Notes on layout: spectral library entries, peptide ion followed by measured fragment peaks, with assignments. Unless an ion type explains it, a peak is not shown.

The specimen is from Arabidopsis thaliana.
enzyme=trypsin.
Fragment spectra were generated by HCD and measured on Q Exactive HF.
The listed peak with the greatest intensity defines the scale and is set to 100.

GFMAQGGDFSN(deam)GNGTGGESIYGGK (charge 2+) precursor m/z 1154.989
104.053 13 imm(M)
136.076 10 imm(Y)
147.113 11 y1
172.072 39 int(GN)
201.123 10 int(SI)
204.133 14 y2
205.098 14 b2
261.157 87 y3
331.143 11 int(MAQ)
336.136 74 b3
407.174 40 b4
424.219 100 y4
624.339 40 y6
867.414 20 y9
893.347 11 b9-H2O
968.477 14 y10
1025.490 18 y11
1145.990 13 parent-H2O++
1196.553 42 y13
1311.587 44 y14
1398.616 19 y15
1545.698 18 y16
1774.747 49 y19
Assignment confidence: 0.98